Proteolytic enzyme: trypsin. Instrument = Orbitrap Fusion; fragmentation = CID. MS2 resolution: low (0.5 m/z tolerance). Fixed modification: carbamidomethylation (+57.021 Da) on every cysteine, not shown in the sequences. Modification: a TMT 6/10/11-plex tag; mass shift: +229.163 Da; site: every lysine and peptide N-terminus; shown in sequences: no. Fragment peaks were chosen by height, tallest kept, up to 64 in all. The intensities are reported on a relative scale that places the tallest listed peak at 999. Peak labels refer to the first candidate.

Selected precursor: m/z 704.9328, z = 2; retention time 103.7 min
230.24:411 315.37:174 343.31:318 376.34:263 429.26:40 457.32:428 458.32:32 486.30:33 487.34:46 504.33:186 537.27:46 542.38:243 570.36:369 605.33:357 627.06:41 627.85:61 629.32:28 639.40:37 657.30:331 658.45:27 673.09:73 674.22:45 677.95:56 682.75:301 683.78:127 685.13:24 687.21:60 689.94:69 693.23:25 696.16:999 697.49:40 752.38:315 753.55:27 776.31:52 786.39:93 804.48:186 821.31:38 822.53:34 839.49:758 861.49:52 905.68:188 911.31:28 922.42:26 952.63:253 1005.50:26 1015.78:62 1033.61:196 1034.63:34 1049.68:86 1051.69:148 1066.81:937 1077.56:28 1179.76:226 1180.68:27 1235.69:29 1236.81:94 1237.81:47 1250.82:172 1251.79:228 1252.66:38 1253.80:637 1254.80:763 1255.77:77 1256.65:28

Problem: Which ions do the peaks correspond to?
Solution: y1 +K at 376.34; y2 +Q at 504.33; y3 +T at 605.33; y4 +F at 752.38; y5 +S at 839.49; y6 +L at 952.63; y7 +N at 1066.81; b1 +I at 343.31; b2 +N at 457.32; b3 +L at 570.36; b4 +S at 657.30; b5 +F at 804.48; b6 +T at 905.68; b7 +Q at 1033.61; y2-H2O at 486.30; y2-NH3 at 487.34; y7-NH3 at 1049.68; b4-H2O at 639.40; b5-H2O at 786.39; a1 at 315.37; a2 at 429.26; a3 at 542.38; prec-H2O 2+ at 696.16; b2 M+1 at 458.32; b4 M+1 at 658.45; y4 M+1 at 753.55; b7 M+1 at 1034.63

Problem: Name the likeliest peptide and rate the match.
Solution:
- INLSFTQK (0.99)